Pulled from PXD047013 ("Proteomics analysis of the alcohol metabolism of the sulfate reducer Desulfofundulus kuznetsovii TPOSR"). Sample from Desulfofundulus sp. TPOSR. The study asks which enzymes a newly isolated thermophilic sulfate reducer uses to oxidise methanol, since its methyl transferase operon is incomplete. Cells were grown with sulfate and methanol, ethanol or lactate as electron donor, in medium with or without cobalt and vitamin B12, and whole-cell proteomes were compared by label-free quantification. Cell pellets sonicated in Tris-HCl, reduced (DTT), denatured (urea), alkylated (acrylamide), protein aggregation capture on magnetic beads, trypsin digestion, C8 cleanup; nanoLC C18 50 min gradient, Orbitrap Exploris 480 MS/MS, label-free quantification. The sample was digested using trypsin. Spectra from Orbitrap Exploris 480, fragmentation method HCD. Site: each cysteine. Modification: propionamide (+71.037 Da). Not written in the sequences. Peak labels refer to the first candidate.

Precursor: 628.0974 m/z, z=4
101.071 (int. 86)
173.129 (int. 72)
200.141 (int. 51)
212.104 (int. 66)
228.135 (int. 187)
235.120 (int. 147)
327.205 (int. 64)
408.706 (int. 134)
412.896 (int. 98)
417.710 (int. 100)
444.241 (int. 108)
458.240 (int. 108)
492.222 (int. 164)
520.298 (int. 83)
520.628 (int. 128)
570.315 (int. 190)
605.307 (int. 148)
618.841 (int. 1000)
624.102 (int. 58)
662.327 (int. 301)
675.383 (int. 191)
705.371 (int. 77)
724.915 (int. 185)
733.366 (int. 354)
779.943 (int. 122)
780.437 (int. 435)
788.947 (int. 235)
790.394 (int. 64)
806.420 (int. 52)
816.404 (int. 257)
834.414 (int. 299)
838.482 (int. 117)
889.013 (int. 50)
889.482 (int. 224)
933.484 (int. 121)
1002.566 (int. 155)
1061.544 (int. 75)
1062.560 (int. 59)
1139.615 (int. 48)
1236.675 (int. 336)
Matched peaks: y7+ at 889.482, y8+ at 1002.566, y9+ at 1139.615, y9++ at 570.315, y10+ at 1236.675, y10++ at 618.841, y10+++ at 412.896, y11++ at 675.383, y12++ at 724.915, y13++ at 788.947, y14++ at 838.482, y15++ at 889.013, b4+ at 492.222, b5+ at 605.307, b6+ at 662.327, b7+ at 733.366, b8+ at 834.414, b8++ at 417.710, b9+ at 933.484, b10+ at 1061.544, y13-H2O++ at 779.943, y13-NH3++ at 780.437, b8-H2O+ at 816.404, b8-H2O++ at 408.706, b9-H2O++ at 458.240, a7+ at 705.371, a8+ at 806.420, int. VQ-CO at 200.141, int. VQ at 228.135, int. PH at 235.120, int. VQV at 327.205, imm Q at 101.071
Top hit: RGDYLGATVQVIPHITNEIKER
How sure: very high, 99%
PTMs: none
Molecular formula: C110H181N33O34
Precursor error: +6.2 ppm
Bonds covered: 12 of 21
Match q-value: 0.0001
Residues the ladder does not order: R1-Y4, T16-R22